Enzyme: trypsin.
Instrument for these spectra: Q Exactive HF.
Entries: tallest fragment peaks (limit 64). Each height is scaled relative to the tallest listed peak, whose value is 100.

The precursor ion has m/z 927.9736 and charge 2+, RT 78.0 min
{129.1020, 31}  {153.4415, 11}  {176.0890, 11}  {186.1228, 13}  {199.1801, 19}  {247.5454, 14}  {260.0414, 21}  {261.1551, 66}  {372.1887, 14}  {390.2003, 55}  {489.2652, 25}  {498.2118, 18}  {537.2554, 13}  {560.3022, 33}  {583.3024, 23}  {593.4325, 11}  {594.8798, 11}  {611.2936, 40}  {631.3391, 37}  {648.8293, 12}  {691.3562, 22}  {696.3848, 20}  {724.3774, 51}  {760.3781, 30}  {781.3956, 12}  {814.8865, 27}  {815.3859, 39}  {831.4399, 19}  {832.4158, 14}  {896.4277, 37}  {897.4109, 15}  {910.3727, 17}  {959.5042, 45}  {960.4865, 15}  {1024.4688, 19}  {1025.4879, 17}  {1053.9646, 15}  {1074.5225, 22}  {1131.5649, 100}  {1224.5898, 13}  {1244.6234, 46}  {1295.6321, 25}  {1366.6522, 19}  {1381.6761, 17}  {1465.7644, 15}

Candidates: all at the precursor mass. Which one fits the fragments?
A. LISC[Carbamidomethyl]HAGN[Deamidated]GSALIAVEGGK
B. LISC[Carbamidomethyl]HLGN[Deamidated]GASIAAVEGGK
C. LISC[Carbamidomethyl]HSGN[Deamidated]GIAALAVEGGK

B: LISC[Carbamidomethyl]HLGN[Deamidated]GASIAAVEGGK. Matched b and y ions by option: 11 for A, 20 for B and 11 for C.

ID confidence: high
Assignments: y13+ 1131.5649; y3+ 261.1551; y4+ 390.2003; b6+ 724.3774; y14+ 1244.6234; y11+ 959.5042; b5+ 611.2936; y17++ isotope 815.3859; y7+ 631.3391; b8+ 896.4277; y6+ 560.3022; y1-H2O+ 129.1020; y17++ 814.8865; b13+ 1295.6321; y5+ 489.2652; a5+ 583.3024; y12+ 1074.5225; y15++ 691.3562; a6+ 696.3848; a2+ 199.1801; b14+ 1366.6522; b10+ 1024.4688; int(ISC[Carbamidomethyl]H) 498.2118; b15+ 1465.7644; y4-H2O+ 372.1887; b12+ 1224.5898; y2-H2O+ 186.1228; b7+ 781.3956